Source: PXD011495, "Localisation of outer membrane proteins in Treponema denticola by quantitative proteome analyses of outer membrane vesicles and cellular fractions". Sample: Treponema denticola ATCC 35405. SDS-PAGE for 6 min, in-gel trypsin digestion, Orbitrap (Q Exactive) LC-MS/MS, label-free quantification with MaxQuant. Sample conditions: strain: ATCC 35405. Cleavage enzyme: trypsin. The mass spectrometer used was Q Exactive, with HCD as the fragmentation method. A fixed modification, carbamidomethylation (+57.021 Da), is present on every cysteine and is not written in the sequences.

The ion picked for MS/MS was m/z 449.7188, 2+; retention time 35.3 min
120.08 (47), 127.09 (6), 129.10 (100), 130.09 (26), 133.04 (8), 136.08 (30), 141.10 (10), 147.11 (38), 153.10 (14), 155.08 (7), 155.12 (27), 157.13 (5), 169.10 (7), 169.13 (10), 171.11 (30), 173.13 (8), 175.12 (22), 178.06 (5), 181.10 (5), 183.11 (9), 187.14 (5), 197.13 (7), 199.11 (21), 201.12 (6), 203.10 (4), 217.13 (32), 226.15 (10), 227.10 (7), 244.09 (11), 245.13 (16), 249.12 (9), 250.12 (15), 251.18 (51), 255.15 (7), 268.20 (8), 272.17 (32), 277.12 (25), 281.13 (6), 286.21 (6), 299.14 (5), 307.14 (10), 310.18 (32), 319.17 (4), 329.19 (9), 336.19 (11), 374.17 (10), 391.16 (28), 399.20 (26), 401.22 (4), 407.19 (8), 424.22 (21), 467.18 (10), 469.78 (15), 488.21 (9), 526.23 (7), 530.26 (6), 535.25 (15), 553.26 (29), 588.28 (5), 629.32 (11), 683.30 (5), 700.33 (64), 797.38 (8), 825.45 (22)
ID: TPFENYK
Estimated probability: 0.99
Elemental formula: C42H59N9O13
Monoisotopic mass: 897.4232 Da
Error: -0.2 ppm
Bond coverage: 6 of 6
Residues the ladder does not order: none
Fragment matches: 147.11: y1, 310.18: y2, 424.22: y3, 553.26: y4, 700.33: y5, 797.38: y6, 399.20: y6 2+, 199.11: b2, 129.10: y1-H2O, 130.09: y1-NH3, 407.19: y3-NH3, 535.25: y4-H2O, 683.30: y5-NH3, 181.10: b2-H2O, 171.11: a2, 374.17: internal PFE, 391.16: internal FEN, 488.21: internal PFEN, 120.08: imm. F, 136.08: imm. Y